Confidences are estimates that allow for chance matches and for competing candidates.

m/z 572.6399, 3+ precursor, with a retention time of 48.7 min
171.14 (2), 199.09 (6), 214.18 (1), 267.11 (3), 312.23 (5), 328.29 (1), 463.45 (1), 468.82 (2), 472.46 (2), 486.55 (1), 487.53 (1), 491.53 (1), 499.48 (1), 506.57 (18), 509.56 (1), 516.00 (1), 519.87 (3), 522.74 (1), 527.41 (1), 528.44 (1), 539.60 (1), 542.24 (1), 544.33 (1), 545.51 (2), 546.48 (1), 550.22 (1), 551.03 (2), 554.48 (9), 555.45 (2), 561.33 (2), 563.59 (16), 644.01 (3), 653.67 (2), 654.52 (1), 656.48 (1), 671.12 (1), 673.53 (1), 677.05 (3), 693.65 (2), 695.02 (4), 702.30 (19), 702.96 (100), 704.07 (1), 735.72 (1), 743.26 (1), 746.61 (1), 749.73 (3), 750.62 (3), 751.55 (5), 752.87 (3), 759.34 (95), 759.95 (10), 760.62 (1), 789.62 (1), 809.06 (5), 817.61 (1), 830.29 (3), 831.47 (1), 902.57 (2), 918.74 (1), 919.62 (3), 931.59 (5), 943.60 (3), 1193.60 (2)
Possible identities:
1) VVIPEEEETQVK(+8)DGK(+8) [99%]
PTMs: a heavy SILAC label on K12 and a heavy SILAC label on K15
Precursor mass error: +1.1 ppm
Intensity explained: 61%
Backbone bonds with an ion: 4 of 14
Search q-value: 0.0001
Protein match: Transcription termination/antitermination protein NusG (nusG, P0C1S3)
Position in protein: 43-57
Organism: Staphylococcus aureus
Neutral mass: 1714.898 Da
Ions assigned: a2 (171.14), b2 (199.09), b3 (312.23), y13³⁺ (506.57), y12²⁺ (702.96), b13²⁺ (752.87), y13²⁺ (759.34), y14²⁺ (809.06), y8-H2O (902.57)

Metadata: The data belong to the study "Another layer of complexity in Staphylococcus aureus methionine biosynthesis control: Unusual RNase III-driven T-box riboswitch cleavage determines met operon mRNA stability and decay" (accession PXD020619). The sample derives from Staphylococcus aureus subsp. aureus str. Newman. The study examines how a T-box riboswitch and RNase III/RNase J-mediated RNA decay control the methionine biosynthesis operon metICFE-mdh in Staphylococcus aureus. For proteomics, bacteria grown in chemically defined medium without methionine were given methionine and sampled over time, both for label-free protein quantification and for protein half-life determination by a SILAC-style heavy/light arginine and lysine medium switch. Proteins were cut into peptides with trypsin. Fragmentation was carried out by CID. Fragments were measured at unit resolution, so match them within 0.5 m/z.